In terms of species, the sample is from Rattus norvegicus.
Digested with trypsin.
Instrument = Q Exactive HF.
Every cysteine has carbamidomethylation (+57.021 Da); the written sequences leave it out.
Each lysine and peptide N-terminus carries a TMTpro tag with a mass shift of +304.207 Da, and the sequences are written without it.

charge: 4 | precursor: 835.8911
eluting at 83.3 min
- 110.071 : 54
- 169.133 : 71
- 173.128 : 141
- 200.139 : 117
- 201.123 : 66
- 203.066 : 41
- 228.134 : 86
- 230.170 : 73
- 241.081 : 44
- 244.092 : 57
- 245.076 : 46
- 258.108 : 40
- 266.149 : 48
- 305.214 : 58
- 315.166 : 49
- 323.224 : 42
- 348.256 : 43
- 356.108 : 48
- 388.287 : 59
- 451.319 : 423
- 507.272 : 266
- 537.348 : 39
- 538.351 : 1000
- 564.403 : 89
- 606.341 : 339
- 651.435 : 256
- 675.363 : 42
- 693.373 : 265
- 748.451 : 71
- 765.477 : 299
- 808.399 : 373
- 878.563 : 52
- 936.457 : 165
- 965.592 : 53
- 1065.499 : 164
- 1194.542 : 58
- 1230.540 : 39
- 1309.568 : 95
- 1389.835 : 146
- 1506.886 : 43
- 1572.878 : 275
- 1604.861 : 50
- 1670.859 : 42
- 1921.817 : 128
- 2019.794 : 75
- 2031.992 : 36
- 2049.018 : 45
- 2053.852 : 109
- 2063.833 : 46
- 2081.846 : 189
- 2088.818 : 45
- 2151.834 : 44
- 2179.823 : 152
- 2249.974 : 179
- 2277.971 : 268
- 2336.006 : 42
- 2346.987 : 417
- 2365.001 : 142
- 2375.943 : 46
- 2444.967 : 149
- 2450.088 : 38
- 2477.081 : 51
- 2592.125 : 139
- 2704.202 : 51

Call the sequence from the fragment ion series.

Charge 4+ and m/z 835.8911 put the neutral mass of the precursor at 3339.535 Da.

We read the y series from the C-terminus, starting from water plus a proton (19.018):
y1 451.319: +432.301 = K(+304.21)
y2 538.351: +87.032 = S
y3 651.435: +113.084 = L/I
y4 765.477: +114.042 = N
y5 878.563: +113.086 = L/I
y6 965.592: +87.029 = S
Delta mass, final y ion to intact peptide (MH+): 2374.95 = a stretch that the mass alone does not identify

b-ion series, N-terminus onward, starting at 1.007 (a proton):
b2 507.272: +506.265 = a gap that could be D + S, after taking off the terminal +304.21
b3 606.341: +99.069 = V
b4 693.373: +87.032 = S
b5 808.399: +115.026 = D
b6 936.457: +128.058 = Q
b7 1065.499: +129.042 = E
b8 1194.542: +129.043 = E
b9 1309.568: +115.026 = D
b? 2019.794: +710.226 = a stretch that the mass alone does not identify
b? 2179.823: +160.029 = C(+57.02)
b? 2375.943: +196.120 = a gap that could be P + V

These steps get as far as {506.265}VSDQEED{710.226}C{196.120}SLNLSK, leaving the gaps open. I and L are not distinguished.

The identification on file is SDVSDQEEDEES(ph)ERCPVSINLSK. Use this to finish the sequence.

The gap of 506.265 is (tmtpro)-SD, calculated 506.266.
The gap of 710.226 is EES(ph)ER, calculated 710.227.
The gap of 196.120 is PV, calculated 196.121.
Its calculated mass is 3339.531 Da, and the precursor gives 3339.535.

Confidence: secure
Peak assignments:
538.351,y2
451.319,y1
808.399,b5
606.341,b3
765.477,y4
2277.971,b17-H3PO4
507.272,b2
693.373,b4
651.435,y3
2081.846,b15-H3PO4
936.457,b6
1065.499,b7
2179.823,b15
2444.967,b18-H2O
2365.001,b18-H3PO4
173.128,int(SI-CO)
2592.125,b20-H3PO4
1921.817,b14-H3PO4
200.139,int(IN-CO)
1309.568,b9
228.134,int(IN)
2019.794,b14
748.451,y4-NH3
201.123,int(SI)
305.214,intact tag
1194.542,b8
244.092,int(DQ)
965.592,y6
878.563,y5
315.166,int(SIN)
2375.943,b17
245.076,int(ED)
2049.018,y15-H3PO4
2151.834,a15
675.363,b4-H2O
203.066,int(SD)
258.108,int(QE)